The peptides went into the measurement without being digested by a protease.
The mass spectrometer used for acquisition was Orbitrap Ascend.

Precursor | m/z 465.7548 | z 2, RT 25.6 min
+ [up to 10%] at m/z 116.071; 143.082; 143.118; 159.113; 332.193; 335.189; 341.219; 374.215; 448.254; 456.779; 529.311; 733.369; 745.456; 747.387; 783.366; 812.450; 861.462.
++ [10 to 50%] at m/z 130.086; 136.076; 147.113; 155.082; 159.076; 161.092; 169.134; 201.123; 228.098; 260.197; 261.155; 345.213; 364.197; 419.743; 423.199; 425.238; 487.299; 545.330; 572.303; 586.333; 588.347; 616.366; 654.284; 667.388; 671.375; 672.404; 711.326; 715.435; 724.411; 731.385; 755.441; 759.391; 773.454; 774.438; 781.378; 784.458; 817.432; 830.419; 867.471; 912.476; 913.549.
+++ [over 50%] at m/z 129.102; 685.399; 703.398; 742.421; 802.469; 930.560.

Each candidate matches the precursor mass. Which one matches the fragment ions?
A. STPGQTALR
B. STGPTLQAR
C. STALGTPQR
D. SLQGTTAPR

Choice B, STGPTLQAR. Ion matches (b and y): 2 for A, 5 for B, 2 for C and 1 for D.

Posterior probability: 0.99
Annotated peaks: {"374.215": "y3", "487.299": "y4", "588.347": "y5", "685.399": "y6", "742.421": "y7", "667.388": "y6-H2O", "724.411": "y7-H2O", "228.098": "b3-H2O", "161.092": "a2"}
Further peaks fit a co-eluting peptide: KSGEVAVLK, charge 2, m/z 465.79; its peaks: y1 147.113, y2 260.197, b6 572.303, b7 671.375, y7 715.435, b8 784.458, y8 802.469